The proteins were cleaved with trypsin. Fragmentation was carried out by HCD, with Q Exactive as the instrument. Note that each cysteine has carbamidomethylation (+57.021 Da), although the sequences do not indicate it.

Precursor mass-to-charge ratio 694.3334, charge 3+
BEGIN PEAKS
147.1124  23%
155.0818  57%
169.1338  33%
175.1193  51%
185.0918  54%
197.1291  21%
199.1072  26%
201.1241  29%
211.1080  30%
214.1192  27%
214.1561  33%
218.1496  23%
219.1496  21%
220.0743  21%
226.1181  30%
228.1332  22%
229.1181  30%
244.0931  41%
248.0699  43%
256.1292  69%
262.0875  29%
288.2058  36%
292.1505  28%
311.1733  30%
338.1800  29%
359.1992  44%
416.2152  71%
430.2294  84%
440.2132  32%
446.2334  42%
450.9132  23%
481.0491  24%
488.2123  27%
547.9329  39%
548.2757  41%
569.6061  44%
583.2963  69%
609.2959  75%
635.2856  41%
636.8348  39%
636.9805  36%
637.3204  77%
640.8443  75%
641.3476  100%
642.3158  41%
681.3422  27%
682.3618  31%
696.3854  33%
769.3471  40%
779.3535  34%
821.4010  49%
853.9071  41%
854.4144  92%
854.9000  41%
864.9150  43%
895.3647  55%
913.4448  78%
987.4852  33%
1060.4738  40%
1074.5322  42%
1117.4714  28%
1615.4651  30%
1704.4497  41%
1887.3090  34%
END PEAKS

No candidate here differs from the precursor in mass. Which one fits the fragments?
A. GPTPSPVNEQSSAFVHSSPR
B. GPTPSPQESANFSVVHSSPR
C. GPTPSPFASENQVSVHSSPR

GPTPSPVNEQSSAFVHSSPR, listed as A. Matches among the b and y ions: 14 for A, 12 for B and 12 for C.

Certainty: 90%
Interpreted peaks:
913.44,y17++
609.30,y17+++
583.30,y5
256.13,b3
155.08,b2
175.12,y1
821.40,y15++
359.20,y3
864.92,y16++
446.23,y4
1074.53,y10
987.49,y9
440.21,b5
682.36,y6
311.17,PVN internal
292.15,y5++
228.13,a3